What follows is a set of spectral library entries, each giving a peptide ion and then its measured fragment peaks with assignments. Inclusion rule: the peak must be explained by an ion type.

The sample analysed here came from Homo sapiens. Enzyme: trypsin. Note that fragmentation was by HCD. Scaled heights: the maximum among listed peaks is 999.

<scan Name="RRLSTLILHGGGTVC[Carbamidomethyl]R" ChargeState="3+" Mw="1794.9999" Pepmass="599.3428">
<masses>956.473 953.626 936.601 925.627 843.390 840.543 820.462 812.552 727.454 706.331 649.309 593.667 593.339 592.290 574.363 545.846 478.740 477.316 422.198 420.775 364.233 318.123 251.150 195.088 175.119</masses>
<heights>150 255 151 111 458 157 57 63 48 999 157 316 70 46 61 219 72 267 418 241 63 54 51 31 99</heights>
<ann>"y9" "b8" "b8-NH3" "a8" "y8" "b7" "y15++" "a7" "b6" "y7" "y6" "precursor-NH3+++" "precursor-H2O+++" "y5" "b10++" "b9++" "y9++" "b8++" "y8++" "b7++" "b6++" "y2-NH3" "int. LH" "int. HG" "y1"</ann>
</scan>
Estimated confidence: 99%

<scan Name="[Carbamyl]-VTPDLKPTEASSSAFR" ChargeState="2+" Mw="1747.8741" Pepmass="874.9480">
<masses>1505.768 1293.671 1182.590 1180.601 1052.501 1034.490 955.449 866.436 865.940 803.910 753.886 753.384 725.363 704.864 654.322 647.345 591.301 590.804 569.294 526.761 456.205 454.267 427.218 326.171 314.135 244.129 242.186 213.087 175.119 143.082</masses>
<heights>97 38 39 126 999 31 36 72 15 71 167 161 53 12 10 33 50 50 31 15 31 133 60 187 48 51 60 111 18 43</heights>
<ann>"y14" "y12" "b11" "y11" "y10" "y10-H2O" "y9" "precursor-NH3++" "precursor-H2O++" "y15++" "y14++ M+1" "y14++" "y7" "y13++" "y6" "y12++" "y11++ M+1" "y11++" "b5" "y10++" "b4" "int. PDLK" "int. TPDL" "int. PDL" "int. TPD" "b2" "int. LK" "int. PD" "y1" "b1"</ann>
</scan>
Estimated confidence: 99%